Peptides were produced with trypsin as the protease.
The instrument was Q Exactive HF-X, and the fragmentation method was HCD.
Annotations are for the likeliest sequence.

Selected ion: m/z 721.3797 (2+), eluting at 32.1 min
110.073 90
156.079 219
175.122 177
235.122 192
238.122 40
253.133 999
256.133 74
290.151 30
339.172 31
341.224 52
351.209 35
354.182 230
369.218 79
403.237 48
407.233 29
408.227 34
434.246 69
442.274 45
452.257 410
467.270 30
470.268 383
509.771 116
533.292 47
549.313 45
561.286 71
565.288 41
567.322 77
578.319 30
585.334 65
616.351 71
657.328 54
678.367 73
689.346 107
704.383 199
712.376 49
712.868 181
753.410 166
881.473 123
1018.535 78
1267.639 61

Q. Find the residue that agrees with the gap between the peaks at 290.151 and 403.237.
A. The step is 113.086; leucine or isoleucine (L/I) has residue mass 113.084 and matches it.

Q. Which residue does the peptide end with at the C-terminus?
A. Arginine, R.

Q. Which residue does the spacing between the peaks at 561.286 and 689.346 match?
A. The residue matching the gap of 128.060 is glutamine (Q), residue mass 128.059.

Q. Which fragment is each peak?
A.
mz,ion
175.122,y1 +R
290.151,y2 +D
403.237,y3 +L
616.351,y5 +NV
753.410,y6 +H
881.473,y7 +Q
1018.535,y8 +H
509.771,y8++
561.286,b5
689.346,b6 +Q
1267.639,b11
565.288,y9-NH3++
533.292,a5
712.376,precursor-H2O++
712.868,precursor-NH3++
110.073,imm H

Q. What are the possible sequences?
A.
- (pyro)-QALQHQHNVLDR, probability 99%

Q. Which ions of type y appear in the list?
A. y1, y2, y3, y5, y6, y7 and y8.

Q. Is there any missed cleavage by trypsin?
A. Count: 0.

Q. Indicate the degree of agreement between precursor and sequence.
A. The calculated m/z is 721.3684, so the error is +15.7 ppm.